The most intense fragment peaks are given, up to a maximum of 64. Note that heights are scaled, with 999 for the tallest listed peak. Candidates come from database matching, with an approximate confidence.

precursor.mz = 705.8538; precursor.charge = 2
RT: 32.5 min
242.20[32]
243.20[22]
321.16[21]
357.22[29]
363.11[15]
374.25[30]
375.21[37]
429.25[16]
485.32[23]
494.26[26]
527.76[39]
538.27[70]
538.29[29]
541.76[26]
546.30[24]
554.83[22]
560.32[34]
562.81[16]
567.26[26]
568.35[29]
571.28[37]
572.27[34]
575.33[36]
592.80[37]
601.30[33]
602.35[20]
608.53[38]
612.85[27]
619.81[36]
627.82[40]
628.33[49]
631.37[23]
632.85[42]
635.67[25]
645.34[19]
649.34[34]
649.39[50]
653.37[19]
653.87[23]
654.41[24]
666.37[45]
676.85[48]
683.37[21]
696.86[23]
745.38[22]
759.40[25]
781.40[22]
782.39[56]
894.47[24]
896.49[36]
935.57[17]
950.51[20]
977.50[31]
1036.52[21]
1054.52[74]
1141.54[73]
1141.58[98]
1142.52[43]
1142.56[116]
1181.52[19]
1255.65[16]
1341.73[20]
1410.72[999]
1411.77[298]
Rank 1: (cam)-VLSC(cam)IDKYAER, probability 0.40; or anything else, probability 0.60
Assignments: 357.22 b3, 375.21 y3, 527.76 y8(2+), 538.27 y4, 571.28 y9(2+), 627.82 y10(2+), 649.34 y5-NH3, 666.37 y5, 696.86 parent-H2O(2+), 1036.52 b8, 1054.52 y8, 1141.54 y9

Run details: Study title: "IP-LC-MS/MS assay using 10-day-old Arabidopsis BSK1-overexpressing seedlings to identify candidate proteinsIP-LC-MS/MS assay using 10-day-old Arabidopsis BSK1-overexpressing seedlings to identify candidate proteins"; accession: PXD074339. Taxonomy: Arabidopsis thaliana. Conditions of this sample: material: seedlings; time: 10 days; extract: anti-GFP immunoprecipitation. The protease used was trypsin. Data were collected with CID fragmentation on timsTOF Pro.